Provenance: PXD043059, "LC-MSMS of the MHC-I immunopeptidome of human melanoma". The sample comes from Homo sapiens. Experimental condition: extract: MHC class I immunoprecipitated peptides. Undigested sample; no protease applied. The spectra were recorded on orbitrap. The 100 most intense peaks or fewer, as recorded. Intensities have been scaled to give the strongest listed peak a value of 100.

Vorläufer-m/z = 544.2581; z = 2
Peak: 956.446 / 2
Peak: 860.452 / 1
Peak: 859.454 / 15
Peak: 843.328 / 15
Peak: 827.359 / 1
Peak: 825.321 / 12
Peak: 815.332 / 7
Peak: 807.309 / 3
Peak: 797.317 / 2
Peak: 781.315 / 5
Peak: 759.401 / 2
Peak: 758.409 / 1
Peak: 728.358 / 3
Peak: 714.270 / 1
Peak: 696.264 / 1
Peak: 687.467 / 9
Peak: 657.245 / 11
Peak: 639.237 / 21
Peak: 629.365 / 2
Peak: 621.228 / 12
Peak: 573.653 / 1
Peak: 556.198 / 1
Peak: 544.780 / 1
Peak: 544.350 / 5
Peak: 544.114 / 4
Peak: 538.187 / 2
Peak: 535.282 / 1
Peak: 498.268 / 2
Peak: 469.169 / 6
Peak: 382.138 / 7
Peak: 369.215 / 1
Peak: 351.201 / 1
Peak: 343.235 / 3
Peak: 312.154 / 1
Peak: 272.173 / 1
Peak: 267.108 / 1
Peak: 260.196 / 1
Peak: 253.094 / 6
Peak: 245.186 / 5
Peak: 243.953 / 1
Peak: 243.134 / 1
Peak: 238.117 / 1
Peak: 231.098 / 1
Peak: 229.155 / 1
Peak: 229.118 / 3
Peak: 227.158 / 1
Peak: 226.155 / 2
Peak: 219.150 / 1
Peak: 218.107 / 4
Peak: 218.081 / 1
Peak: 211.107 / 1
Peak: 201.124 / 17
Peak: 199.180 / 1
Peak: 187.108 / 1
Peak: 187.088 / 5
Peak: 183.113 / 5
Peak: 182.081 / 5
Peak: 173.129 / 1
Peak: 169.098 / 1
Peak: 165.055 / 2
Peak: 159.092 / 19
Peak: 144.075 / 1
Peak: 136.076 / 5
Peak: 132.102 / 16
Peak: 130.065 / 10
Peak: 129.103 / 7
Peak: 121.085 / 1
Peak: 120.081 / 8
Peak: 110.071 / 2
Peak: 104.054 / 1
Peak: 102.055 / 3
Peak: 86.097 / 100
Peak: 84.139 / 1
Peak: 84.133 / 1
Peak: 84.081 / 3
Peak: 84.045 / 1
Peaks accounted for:
132.10: y1+
245.19: y2+
253.09: b2+
382.14: b3+
469.17: b4+
556.20: b5+
657.25: b6+
843.33: b7+
538.19: b5-H2O+
639.24: b6-H2O+
825.32: b7-H2O+
815.33: a7+
267.11: internal-HE
84.05: immonium E-H2O
86.10: immonium L/I
102.06: immonium E
110.07: immonium H
159.09: immonium W
Peptide: DHESSTWII - confident
Mods: none
Calculated mass: 1086.4982 Da
Matched intensity: 58%
Bonds covered: 7 of 8
Organism: Homo sapiens
Order not fixed by the main ion series: D1-H2